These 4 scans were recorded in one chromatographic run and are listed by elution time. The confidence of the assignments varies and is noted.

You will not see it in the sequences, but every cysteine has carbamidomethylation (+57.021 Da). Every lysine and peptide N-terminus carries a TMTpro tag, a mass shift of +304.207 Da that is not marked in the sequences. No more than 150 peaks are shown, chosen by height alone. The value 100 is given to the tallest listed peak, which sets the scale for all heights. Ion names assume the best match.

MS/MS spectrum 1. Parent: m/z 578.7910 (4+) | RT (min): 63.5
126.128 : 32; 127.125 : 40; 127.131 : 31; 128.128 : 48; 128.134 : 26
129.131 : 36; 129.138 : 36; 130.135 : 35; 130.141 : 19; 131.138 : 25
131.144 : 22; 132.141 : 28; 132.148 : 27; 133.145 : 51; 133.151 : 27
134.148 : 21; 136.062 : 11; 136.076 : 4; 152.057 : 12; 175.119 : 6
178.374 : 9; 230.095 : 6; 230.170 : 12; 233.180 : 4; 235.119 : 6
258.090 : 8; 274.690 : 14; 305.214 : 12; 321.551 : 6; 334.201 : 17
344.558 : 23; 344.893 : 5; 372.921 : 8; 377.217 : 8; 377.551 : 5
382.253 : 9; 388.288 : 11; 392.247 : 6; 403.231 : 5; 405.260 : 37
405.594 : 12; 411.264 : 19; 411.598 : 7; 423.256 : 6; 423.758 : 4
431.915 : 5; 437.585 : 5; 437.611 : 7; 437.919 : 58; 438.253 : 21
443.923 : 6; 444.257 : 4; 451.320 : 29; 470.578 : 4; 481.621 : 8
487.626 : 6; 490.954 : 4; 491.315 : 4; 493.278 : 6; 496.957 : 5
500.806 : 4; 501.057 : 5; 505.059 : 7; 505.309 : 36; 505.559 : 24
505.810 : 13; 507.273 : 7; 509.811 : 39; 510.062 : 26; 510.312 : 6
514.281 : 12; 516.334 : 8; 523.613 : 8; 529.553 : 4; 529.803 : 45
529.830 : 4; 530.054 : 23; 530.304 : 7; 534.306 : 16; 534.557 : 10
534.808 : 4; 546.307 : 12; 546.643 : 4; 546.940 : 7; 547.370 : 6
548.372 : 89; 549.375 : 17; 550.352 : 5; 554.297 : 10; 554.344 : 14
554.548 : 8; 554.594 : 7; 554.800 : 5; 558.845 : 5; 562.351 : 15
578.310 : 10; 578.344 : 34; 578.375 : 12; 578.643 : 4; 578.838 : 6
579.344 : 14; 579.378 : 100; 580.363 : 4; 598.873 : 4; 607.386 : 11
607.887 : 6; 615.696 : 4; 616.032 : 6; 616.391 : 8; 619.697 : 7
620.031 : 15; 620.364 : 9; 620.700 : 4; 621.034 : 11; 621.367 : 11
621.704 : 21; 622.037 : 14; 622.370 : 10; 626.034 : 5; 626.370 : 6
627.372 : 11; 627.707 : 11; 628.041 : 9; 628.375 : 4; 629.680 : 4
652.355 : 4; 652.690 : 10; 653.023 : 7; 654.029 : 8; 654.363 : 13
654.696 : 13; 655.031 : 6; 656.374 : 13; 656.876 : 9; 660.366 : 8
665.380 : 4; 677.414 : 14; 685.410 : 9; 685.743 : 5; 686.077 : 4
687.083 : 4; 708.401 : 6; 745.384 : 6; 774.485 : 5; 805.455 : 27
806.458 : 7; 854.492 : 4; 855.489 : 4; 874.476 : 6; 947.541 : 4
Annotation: 451.32 [y_1 +K] | 548.37 [y_2 +P] | 274.69 [y_2^2] | 708.40 [y_3 +C] | 805.46 [y_4 +P] | 403.23 [y_4^2] | 874.48 [y_5-98] | 554.30 [parent-98^4] | 305.21 [tag ion] | 126.13 [reporter] | 127.13 [reporter] | 127.13 [reporter] | 128.13 [reporter] | 128.13 [reporter] | 129.13 [reporter] | 129.14 [reporter] | 130.14 [reporter] | 130.14 [reporter] | 131.14 [reporter] | 131.14 [reporter] | 132.14 [reporter] | 132.15 [reporter] | 133.15 [reporter] | 133.15 [reporter] | 134.15 [reporter] | 549.38 [y_2 isotope] | 554.55 [parent-98^4 isotope] | 554.80 [parent-98^4 2nd isotope] | 806.46 [y_4 isotope]
ID: KS(+79.97)RS(+79.97)IS(+79.97)PCPK
Conf.: very likely
Competing matches: -
Precursor error: -1.5 ppm; Backbone bonds with an ion: 4 of 9; Taxon: Mus musculus; Residues the ladder does not order: K1-S6

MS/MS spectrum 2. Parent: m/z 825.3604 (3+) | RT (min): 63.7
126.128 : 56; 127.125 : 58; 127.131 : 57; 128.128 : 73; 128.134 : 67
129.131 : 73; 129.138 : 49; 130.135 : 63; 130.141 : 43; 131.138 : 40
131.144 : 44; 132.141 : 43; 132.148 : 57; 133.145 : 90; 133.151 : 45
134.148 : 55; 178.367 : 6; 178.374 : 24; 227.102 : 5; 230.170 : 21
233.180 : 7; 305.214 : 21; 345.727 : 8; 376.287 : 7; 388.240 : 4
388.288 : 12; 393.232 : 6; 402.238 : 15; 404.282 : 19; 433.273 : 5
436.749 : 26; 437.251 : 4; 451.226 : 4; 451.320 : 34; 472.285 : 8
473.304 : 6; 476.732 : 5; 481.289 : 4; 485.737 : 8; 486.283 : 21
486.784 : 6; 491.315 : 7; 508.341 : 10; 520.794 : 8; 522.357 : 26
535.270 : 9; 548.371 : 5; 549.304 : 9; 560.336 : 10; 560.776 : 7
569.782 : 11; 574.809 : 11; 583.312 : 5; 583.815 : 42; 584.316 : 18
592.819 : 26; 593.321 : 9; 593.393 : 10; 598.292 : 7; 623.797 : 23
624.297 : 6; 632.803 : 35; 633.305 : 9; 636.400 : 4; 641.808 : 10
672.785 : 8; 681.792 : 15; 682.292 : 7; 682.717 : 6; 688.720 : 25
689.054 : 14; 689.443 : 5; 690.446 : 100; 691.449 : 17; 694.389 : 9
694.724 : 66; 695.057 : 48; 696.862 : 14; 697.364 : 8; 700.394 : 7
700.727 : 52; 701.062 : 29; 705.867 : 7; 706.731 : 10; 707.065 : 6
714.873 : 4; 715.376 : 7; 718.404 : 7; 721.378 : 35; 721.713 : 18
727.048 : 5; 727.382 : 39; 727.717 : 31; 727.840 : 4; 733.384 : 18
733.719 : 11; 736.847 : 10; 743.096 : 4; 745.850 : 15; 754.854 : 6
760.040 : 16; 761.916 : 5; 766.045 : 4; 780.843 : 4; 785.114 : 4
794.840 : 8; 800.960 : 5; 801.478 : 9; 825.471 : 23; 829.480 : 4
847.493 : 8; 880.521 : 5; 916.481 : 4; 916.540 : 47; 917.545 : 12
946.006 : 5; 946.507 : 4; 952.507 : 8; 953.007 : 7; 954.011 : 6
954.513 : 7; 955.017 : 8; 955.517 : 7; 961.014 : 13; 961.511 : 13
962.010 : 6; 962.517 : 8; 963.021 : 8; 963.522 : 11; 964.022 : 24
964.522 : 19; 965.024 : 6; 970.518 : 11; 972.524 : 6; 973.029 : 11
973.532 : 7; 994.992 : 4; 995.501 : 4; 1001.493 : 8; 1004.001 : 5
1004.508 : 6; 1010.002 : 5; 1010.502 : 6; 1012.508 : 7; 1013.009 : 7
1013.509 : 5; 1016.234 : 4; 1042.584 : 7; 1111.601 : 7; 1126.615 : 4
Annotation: 451.32 [y_1 +K] | 522.36 [y_2 +A] | 593.39 [y_3 +A] | 690.45 [y_4 +P] | 345.73 [y_4^2] | 916.54 [y_6 +PE] | 404.28 [b_1 +V] | 491.32 [b_2 +S] | 451.23 [b_5^2 +S(+79.97)SR] | 801.48 [y_5-18] | 1042.58 [y_8-98] | 473.30 [b_2-18] | 560.34 [b_3-98] | 402.24 [b_5-98^2] | 485.74 [b_6-98^2] | 535.27 [b_7-98^2] | 376.29 [a_1] | 305.21 [tag ion] | 126.13 [reporter] | 127.13 [reporter] | 127.13 [reporter] | 128.13 [reporter] | 128.13 [reporter] | 129.13 [reporter] | 129.14 [reporter] | 130.14 [reporter] | 130.14 [reporter] | 131.14 [reporter] | 131.14 [reporter] | 132.14 [reporter] | 132.15 [reporter] | 133.15 [reporter] | 133.15 [reporter] | 134.15 [reporter] | 691.45 [y_4 isotope] | 917.55 [y_6 isotope]
ID: VSS(+79.97)SRS(+79.97)VS(+79.97)GS(+79.97)PEPAAK
Conf.: toss-up
Competing matches: VSSS(+79.97)RS(+79.97)VS(+79.97)GS(+79.97)PEPAAK (long shot)
Taxon: Mus musculus

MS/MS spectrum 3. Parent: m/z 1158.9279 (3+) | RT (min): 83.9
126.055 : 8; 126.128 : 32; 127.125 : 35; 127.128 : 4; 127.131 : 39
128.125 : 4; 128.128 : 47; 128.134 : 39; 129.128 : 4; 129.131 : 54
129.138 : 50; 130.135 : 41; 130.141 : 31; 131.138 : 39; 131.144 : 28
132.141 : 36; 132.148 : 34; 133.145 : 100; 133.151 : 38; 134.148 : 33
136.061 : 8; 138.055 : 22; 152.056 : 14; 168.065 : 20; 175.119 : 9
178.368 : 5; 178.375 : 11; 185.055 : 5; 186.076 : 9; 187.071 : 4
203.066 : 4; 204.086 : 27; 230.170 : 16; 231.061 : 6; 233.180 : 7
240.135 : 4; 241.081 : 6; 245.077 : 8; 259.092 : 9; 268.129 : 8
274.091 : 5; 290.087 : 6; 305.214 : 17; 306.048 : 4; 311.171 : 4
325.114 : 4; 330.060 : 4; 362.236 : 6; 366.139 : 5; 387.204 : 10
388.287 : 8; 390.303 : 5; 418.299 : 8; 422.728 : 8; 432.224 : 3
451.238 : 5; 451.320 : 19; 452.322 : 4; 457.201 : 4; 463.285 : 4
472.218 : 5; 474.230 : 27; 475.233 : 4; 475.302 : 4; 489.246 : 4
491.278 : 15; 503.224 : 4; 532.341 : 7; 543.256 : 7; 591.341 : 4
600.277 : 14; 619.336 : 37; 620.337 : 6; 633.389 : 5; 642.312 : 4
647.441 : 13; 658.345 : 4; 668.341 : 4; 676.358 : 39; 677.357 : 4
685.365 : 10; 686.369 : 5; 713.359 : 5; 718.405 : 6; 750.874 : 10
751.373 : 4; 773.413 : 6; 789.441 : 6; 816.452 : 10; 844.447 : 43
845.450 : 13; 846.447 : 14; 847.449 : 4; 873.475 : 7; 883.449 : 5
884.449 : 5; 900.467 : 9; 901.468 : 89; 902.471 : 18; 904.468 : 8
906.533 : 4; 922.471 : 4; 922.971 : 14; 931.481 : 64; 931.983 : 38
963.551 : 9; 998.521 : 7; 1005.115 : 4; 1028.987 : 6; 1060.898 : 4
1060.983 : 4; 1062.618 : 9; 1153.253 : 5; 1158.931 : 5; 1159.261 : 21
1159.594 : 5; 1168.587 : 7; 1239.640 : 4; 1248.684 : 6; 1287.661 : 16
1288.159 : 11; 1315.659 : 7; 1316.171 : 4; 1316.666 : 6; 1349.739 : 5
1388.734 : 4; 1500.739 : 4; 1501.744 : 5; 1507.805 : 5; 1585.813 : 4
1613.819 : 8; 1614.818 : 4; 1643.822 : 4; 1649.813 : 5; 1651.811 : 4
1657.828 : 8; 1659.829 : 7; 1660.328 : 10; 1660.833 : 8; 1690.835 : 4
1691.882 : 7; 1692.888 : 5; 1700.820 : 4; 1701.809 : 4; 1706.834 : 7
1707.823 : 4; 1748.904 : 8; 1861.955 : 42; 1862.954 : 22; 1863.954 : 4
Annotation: 175.12 [y_1 +R] | 474.23 [y_4 +P(+15.99)GE] | 906.53 [y_5 +K] | 963.55 [y_6 +G] | 1062.62 [y_7 +V] | 1248.68 [y_9 +GE] | 1349.74 [y_10 +T] | 1507.81 [y_12 +GT] | 1691.88 [y_14 +PS] | 846.45 [y_14^2] | 1748.90 [y_15 +G] | 1861.96 [y_16 +P(+15.99)] | 931.48 [y_16^2] | 1287.66 [y_23^2] | 362.24 [b_1 +G] | 491.28 [b_2 +E] | 619.34 [b_3 +Q] | 676.36 [b_4 +G] | 773.41 [b_5 +P] | 844.45 [b_6 +A] | 901.47 [b_7 +G] | 998.52 [b_8 +P] | 1168.59 [b_10 +P(+15.99)G] | 1315.66 [b_11 +F] | 1500.74 [b_13 +QG] | 1613.82 [b_14 +L] | 457.20 [y_4-17] | 922.47 [y_16-18^2] | 922.97 [y_16-17^2] | 658.35 [b_4-18] | 884.45 [b_7-17] | 463.29 [a_2] | 591.34 [a_3] | 816.45 [a_6] | 873.48 [a_7] | 1153.25 [parent-17^3] | 1158.93 [parent^3] | 187.07 [int(GE)] | 268.13 [int(GPP(+15.99))] | 503.22 [int(P(+15.99)GFQG)] | 543.26 [int(PP(+15.99)GFQ)] | 600.28 [int(PP(+15.99)GFQG)] | 305.21 [tag ion] | 126.13 [reporter] | 127.13 [reporter] | 127.13 [reporter] | 127.13 [reporter] | 128.13 [reporter] | 128.13 [reporter] | 128.13 [reporter] | 129.13 [reporter] | 129.13 [reporter] | 129.14 [reporter] | 130.14 [reporter] | 130.14 [reporter] | 131.14 [reporter] | 131.14 [reporter] | 132.14 [reporter] | 132.15 [reporter] | 133.15 [reporter] | 133.15 [reporter] | 134.15 [reporter] | 475.23 [y_4 isotope] | 620.34 [b_3 isotope] | 677.36 [b_4 isotope] | 845.45 [b_6 isotope] | 902.47 [b_7 isotope] | 931.98 [y_16^2 isotope] | 1288.16 [y_23^2 isotope] | 1316.67 [b_11 isotope] | 1501.74 [b_13 isotope] | 1614.82 [b_14 isotope] | 1692.89 [y_14 isotope] | 1862.95 [y_16 isotope] | 1863.95 [y_16 2nd isotope]
ID: GEQGPAGPP(+15.99)GFQGLP(+15.99)GPSGTTGEVGKP(+15.99)GER
Conf.: likely
Competing matches: -

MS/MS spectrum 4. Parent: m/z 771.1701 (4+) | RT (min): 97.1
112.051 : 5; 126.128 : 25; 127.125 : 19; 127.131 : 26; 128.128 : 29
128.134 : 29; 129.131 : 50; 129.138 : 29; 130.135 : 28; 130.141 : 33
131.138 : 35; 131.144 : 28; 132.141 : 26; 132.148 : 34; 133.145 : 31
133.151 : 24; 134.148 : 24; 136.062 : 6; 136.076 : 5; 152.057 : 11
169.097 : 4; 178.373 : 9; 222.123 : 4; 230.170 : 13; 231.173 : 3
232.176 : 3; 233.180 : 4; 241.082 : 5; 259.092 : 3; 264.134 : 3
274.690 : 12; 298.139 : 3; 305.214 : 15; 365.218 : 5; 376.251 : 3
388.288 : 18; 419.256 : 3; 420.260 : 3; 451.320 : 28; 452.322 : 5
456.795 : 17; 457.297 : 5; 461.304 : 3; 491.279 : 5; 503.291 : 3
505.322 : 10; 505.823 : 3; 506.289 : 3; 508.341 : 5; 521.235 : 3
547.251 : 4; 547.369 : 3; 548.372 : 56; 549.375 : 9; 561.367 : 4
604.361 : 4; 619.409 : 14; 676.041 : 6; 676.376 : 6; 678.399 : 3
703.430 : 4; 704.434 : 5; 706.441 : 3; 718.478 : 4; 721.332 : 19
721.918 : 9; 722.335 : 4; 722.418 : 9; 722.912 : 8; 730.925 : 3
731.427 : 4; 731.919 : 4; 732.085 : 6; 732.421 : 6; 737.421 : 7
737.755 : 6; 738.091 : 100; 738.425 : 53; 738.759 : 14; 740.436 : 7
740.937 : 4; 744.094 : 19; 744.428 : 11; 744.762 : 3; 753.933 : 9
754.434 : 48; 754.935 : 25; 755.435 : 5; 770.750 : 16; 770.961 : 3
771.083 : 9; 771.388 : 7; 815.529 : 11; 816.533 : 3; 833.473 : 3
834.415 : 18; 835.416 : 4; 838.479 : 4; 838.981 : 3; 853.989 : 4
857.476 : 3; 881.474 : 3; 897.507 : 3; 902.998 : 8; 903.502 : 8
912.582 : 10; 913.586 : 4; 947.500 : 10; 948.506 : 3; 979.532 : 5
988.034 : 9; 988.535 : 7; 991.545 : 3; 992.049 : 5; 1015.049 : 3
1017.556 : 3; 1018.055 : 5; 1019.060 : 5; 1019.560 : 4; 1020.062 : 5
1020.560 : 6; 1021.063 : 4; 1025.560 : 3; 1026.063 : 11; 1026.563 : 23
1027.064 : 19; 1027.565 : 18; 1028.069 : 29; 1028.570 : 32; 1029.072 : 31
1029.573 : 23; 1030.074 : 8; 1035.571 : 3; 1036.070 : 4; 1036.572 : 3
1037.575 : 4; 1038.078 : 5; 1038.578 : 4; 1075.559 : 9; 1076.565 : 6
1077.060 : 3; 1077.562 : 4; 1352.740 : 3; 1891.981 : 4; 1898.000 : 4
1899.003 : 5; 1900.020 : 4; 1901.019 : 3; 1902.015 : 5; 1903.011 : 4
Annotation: 451.32 [y_1 +K] | 548.37 [y_2 +P] | 274.69 [y_2^2] | 619.41 [y_3 +A] | 718.48 [y_4 +V] | 815.53 [y_5 +P] | 912.58 [y_6 +P] | 456.80 [y_6^2] | 505.32 [y_7^2 +P] | 376.25 [b_1 +A] | 491.28 [b_2 +D] | 721.33 [b_4 +DD] | 834.42 [b_5 +I] | 947.50 [b_6 +I] | 1075.56 [b_7 +Q] | 754.43 [b_8^2 +K] | 838.48 [b_10^2 +PA] | 903.00 [b_11^2 +E] | 988.03 [b_13-98^2] | 298.14 [int(PAE)] | 365.22 [int(PPVA)] | 305.21 [tag ion] | 126.13 [reporter] | 127.13 [reporter] | 127.13 [reporter] | 128.13 [reporter] | 128.13 [reporter] | 129.13 [reporter] | 129.14 [reporter] | 130.14 [reporter] | 130.14 [reporter] | 131.14 [reporter] | 131.14 [reporter] | 132.14 [reporter] | 132.15 [reporter] | 133.15 [reporter] | 133.15 [reporter] | 134.15 [reporter] | 452.32 [y_1 isotope] | 457.30 [y_6^2 isotope] | 505.82 [y_7^2 isotope] | 549.38 [y_2 isotope] | 722.34 [b_4 isotope] | 754.94 [b_8^2 isotope] | 755.44 [b_8^2 2nd isotope] | 816.53 [y_5 isotope] | 835.42 [b_5 isotope] | 838.98 [b_10^2 isotope] | 903.50 [b_11^2 isotope] | 913.59 [y_6 isotope] | 948.51 [b_6 isotope] | 988.54 [b_13-98^2 isotope] | 1076.57 [b_7 isotope] | 1077.56 [b_7 2nd isotope]
ID: ADDDIIQKPAETS(+79.97)PPPVAPK
Conf.: very likely
Competing matches: ADDDIIQKPAET(+79.97)SPPPVAPK (long shot)
Precursor error: -3.4 ppm; Backbone bonds with an ion: 16 of 19; Taxon: Mus musculus; Residues the ladder does not order: P9-A10, T12-S13

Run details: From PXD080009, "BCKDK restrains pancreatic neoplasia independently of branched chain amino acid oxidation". The sample analysed here came from Mus musculus. Pancreas ground under liquid nitrogen, lysed with SDC, S-trap tryptic digestion, TMTpro 16-plex labelling, Fe-NTA phosphopeptide enrichment, nanoLC Orbitrap Fusion Lumos with FAIMS, DDA hrMS2. The sample: material: pancreas tissue; extract: phosphopeptide enrichment (Fe-NTA). Proteins were subjected to digestion with trypsin. Instrument = Orbitrap Fusion Lumos; fragmentation = HCD.